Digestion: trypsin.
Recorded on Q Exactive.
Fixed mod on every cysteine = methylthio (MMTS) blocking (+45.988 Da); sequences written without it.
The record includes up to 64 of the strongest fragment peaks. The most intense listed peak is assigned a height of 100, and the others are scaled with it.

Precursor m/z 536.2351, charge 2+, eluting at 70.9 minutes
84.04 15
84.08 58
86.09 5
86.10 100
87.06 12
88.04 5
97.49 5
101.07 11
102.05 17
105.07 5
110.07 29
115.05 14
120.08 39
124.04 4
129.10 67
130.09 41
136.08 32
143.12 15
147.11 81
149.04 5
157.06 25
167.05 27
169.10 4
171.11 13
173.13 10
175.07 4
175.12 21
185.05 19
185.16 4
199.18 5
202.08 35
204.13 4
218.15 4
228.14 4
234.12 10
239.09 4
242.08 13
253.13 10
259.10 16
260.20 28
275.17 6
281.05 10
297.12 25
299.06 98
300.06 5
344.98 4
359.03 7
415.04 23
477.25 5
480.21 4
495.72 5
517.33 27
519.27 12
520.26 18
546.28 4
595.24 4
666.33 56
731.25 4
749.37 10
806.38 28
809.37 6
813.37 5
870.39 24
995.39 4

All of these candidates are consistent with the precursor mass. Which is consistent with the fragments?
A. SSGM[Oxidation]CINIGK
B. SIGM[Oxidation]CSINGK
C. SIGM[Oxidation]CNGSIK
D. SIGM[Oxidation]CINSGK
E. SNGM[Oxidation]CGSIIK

E, sequence SNGM[Oxidation]CGSIIK.

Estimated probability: 99%
Fragment matches: 84.08 = Imm-K-NH3, 86.10 = Imm-L/I, 87.06 = Imm-N, 129.10 = y1-H2O, 130.09 = y1-NH3, 147.11 = y1, 185.05 = b2-NH3, 202.08 = b2, 242.08 = b3-NH3, 259.10 = b3, 260.20 = y2, 517.33 = y5, 666.33 = y6, 749.37 = y7-CH4SO, 806.38 = y8-CH4SO, 813.37 = y7, 870.39 = y8